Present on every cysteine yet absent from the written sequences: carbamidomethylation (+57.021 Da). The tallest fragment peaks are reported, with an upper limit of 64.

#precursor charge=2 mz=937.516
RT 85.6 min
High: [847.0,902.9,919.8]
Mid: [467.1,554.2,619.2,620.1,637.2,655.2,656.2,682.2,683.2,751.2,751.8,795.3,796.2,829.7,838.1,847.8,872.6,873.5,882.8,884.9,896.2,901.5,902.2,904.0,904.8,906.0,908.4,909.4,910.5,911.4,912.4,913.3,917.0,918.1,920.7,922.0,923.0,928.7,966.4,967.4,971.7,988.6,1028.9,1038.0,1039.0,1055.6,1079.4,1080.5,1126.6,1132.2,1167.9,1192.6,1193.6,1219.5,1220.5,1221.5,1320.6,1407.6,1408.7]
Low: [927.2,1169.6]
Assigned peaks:
m/z 682.2: y6
m/z 795.3: y7
m/z 908.4: y8
m/z 1219.5: y11
m/z 1320.6: y12
m/z 1407.6: y13
m/z 467.1: b5
m/z 554.2: b6
m/z 655.2: b7
m/z 966.4: b10
m/z 1079.4: b11
m/z 1192.6: b12
m/z 637.2: b7-H2O
m/z 928.7: p-H2O++
m/z 656.2: b7 13C
m/z 683.2: y6 13C
m/z 796.2: y7 13C
m/z 909.4: y8 13C
m/z 1080.5: b11 13C
m/z 1408.7: y13 13C
Possible peptides:
#1 GPQALSTPTLLLTGTQLY | 0.60

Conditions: Proteolysis: trypsin. Fragmentation method: CID. MS2 resolution: low (0.5 m/z tolerance).